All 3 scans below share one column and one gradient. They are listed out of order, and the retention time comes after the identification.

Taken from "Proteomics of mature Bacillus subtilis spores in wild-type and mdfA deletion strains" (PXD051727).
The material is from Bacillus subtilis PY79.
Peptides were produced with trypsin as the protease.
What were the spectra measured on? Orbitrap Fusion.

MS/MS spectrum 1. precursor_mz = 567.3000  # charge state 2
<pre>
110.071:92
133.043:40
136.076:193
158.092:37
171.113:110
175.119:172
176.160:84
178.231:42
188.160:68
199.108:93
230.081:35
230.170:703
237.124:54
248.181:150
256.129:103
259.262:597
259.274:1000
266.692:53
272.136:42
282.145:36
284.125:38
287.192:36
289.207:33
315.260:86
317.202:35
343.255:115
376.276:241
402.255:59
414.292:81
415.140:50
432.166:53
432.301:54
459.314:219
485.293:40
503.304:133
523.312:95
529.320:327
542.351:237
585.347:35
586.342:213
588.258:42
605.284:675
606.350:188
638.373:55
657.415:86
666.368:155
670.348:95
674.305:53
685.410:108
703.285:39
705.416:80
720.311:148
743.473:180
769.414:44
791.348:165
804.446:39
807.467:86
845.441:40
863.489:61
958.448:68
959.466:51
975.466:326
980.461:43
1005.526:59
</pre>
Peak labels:
133.043 → imm C(cam)
158.092 → y1-NH3
175.119 → y1
230.170 → tag ion
272.136 → y2-NH3
315.260 → a1
343.255 → b1
414.292 → b2
432.166 → y3-NH3
529.320 → b3
586.342 → b4
588.258 → y5-NH3
605.284 → y5
657.415 → a5
685.410 → b5
703.285 → y6-NH3
720.311 → y6
791.348 → y7
845.441 → b6
Best hit: [TMT6plex]-IAN[Deamidated]GVC[Carbamidomethyl]NR
Match probability: 0.99
Lower-ranked matches: none
Retention time: 23.0 min

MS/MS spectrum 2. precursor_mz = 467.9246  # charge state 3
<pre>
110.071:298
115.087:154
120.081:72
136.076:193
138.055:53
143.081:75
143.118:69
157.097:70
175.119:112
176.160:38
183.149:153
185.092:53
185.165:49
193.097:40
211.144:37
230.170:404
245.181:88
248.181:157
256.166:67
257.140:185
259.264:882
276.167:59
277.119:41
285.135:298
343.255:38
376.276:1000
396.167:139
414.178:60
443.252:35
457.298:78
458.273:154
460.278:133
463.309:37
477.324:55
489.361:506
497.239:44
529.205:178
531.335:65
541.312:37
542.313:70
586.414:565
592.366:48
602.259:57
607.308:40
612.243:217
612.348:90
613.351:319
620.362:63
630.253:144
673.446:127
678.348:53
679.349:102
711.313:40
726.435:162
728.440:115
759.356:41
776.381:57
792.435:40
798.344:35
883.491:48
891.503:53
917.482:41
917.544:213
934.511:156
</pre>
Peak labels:
110.071 → imm H
120.081 → imm F
157.097 → SP-CO internal
183.149 → PI-CO internal
185.092 → SP internal
211.144 → PI internal
230.170 → tag ion
245.181 → y2^2
257.140 → a2
277.119 → FE internal
285.135 → b2
376.276 → y1
396.167 → b3-H2O
414.178 → b3
489.361 → y2
529.205 → b4
586.414 → y3
602.259 → a5
612.243 → b5-H2O
630.253 → b5
673.446 → y4
711.313 → b6-H2O
798.344 → b7-H2O
Best hit: HFEDTVSPIK[TMT6plex]
Match probability: 0.99
Lower-ranked matches: none
Retention time: 39.4 min

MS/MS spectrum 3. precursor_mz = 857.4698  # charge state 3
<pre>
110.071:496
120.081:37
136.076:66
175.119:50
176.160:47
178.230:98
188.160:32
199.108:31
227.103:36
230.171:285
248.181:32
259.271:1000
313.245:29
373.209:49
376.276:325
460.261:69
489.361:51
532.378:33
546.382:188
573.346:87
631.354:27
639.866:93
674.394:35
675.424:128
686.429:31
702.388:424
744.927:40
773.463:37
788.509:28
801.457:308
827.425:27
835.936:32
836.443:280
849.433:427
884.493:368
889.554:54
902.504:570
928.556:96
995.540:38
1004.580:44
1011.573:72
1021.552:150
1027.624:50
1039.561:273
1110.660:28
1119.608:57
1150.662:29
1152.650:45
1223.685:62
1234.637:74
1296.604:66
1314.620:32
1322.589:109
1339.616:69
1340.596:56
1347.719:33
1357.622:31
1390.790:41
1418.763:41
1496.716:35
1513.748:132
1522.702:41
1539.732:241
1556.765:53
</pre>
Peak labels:
110.071 → imm H
230.171 → tag ion
376.276 → y1
460.261 → b2
489.361 → y2
546.382 → y3
573.346 → b3
674.394 → a4
675.424 → y4
702.388 → b4
773.463 → a5
788.509 → y5
801.457 → b5
884.493 → b6-H2O
889.554 → y6
902.504 → b6
1004.580 → y7
1011.573 → a7
1021.552 → b7-H2O
1039.561 → b7
1119.608 → y8
1152.650 → b8
1223.685 → b9
1234.637 → y9
1347.719 → y10
1418.763 → y11
Best hit: [TMT6plex]-TELEVTHIAIN[Deamidated]DDTIEGLK[TMT6plex]
Match probability: 0.99
Lower-ranked matches: none
Retention time: 81.2 min